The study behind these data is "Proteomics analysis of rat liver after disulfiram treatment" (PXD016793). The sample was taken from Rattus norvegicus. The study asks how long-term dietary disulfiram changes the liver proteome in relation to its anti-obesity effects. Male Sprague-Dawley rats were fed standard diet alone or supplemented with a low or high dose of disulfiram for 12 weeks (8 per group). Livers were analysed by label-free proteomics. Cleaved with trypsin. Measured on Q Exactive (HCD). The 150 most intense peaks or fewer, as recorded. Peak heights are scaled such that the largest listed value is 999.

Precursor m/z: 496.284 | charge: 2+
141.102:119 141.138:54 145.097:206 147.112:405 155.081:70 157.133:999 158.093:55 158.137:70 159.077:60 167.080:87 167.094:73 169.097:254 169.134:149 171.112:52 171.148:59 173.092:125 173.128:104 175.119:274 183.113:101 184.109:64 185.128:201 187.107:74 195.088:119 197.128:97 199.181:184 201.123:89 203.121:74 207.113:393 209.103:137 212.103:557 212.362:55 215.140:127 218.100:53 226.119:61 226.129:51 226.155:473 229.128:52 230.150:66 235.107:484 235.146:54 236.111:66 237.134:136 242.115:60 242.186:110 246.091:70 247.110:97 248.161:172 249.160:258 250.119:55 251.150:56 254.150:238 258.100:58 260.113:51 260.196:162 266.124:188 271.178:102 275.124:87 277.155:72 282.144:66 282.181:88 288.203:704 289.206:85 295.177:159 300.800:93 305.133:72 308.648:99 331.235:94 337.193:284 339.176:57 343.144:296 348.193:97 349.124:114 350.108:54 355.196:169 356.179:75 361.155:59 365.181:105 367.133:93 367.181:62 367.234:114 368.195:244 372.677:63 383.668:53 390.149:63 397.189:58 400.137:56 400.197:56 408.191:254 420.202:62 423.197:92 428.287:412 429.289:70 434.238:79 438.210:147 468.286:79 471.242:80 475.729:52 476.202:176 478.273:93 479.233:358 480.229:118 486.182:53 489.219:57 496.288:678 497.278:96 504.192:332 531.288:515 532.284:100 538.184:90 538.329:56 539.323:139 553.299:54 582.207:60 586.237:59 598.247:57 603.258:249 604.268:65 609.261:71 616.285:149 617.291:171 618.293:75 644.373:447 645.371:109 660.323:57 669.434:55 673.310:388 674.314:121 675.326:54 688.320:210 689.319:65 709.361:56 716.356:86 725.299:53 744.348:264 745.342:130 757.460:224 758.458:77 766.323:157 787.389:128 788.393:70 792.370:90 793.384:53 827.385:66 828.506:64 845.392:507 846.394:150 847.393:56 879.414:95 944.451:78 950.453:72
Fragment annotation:
| m/z | ion |
|---|---|
| 158.093 | y1-NH3 |
| 175.119 | y1 |
| 207.113 | a2 |
| 229.128 | y4-NH3 2+ |
| 235.107 | b2 |
| 236.111 | b2 iso1 |
| 271.178 | y2-NH3 |
| 288.203 | y2 |
| 289.206 | y2 iso1 |
| 348.193 | b3 |
| 531.288 | y5 |
| 644.373 | y6 |
| 645.371 | y6 iso1 |
| 757.460 | y7 |
| 758.458 | y7 iso1 |
| 828.506 | y8 |
Top candidate: YAIIGADLR
Match confidence: 99%
Competing matches: none close
Molecular formula: C45H74N12O13
Theoretical neutral mass: 990.5498 Da
Intensity explained: 17%
Backbone bonds with an ion: 6 of 8
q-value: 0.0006
Source protein: Leucine carboxyl methyltransferase 1 (Lcmt1, Q6P4Z6)
Position in protein: 163-171
Protein's organism: Rattus norvegicus